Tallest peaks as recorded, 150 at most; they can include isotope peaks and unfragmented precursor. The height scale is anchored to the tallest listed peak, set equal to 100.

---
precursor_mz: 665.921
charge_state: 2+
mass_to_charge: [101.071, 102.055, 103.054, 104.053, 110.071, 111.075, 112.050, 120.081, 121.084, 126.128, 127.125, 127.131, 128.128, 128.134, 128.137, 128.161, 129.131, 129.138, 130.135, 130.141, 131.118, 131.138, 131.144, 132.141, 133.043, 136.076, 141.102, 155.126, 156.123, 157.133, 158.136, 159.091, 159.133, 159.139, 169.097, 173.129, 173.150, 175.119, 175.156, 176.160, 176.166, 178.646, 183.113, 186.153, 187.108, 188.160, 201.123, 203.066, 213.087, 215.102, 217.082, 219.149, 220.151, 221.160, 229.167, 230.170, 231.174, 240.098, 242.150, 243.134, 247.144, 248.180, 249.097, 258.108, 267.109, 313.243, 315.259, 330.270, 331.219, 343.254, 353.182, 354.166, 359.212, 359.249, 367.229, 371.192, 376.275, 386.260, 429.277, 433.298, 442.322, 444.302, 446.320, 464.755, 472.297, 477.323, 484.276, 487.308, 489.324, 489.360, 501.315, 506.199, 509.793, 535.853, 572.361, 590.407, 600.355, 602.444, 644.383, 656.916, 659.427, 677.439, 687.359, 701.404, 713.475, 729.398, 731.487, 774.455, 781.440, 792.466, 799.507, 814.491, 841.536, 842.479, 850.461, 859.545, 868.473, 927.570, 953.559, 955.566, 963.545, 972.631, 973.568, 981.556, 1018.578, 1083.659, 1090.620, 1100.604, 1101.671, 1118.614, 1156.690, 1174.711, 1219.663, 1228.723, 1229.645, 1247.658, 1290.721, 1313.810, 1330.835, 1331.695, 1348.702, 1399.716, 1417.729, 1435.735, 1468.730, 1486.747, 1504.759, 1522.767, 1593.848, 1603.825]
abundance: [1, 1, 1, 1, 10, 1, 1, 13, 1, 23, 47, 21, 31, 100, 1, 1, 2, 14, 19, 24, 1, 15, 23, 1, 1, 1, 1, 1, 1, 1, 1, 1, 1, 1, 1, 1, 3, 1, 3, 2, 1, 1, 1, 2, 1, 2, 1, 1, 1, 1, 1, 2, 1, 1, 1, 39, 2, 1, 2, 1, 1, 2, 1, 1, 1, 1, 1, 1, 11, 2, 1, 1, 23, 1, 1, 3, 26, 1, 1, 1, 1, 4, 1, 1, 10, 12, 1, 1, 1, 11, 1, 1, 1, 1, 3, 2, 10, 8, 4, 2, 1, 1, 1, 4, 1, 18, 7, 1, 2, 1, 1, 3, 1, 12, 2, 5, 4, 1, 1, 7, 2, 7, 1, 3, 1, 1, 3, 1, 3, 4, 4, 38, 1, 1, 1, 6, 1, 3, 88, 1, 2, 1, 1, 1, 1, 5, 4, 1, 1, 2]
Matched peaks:
- 376.275: y1
- 489.360: y2
- 602.444: y3
- 731.487: y4
- 859.545: y5
- 972.631: y6
- 359.212: b1
- 472.297: b2
- 600.355: b3
- 729.398: b4
- 842.479: b5
- 955.566: b6
- 359.249: y1-NH3
- 713.475: y4-H2O
- 841.536: y5-H2O
- 331.219: a1
- 444.302: a2
- 572.361: a3
- 701.404: a4
- 814.491: a5
- 927.570: a6
- 656.916: precursor-H2O²⁺
- 1330.835: precursor
- 353.182: int(LQE-H2O)
- 371.192: int(LQE)
- 484.276: int(LQEL)
- 101.071: immonium Q
- 102.055: immonium E
- 230.170: tag ion
- 126.128: reporter
- 127.125: reporter
- 127.131: reporter
- 128.128: reporter
- 128.134: reporter
- 128.137: reporter
- 129.131: reporter
- 129.138: reporter
- 130.135: reporter
- 130.141: reporter
- 131.138: reporter
- 131.144: reporter
- 132.141: reporter M+1
- 231.174: tag ion M+1
Top candidate: (+229.16)-ELQELLK(+229.16) [85%]; alternatively (+229.16)-EIQELLK(+229.16) [10%]
Formula: C55[13C]8H109N11[15N]2O17; Explained intensity: 76%; Bonds covered: 6 of 6; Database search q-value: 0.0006; Residues whose order the peaks leave open: none

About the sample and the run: Species sampled: Homo sapiens. The sample: material: esophageal biopsy; multiplexed: Barrett's esophagus, paired adjacent normal and non-Barrett's control biopsies. The protein sample was treated with trypsin for digestion. For these measurements the instrument was Q Exactive HF-X. Processing: isotope clusters collapsed and converted to charge 1; other peaks left as measured.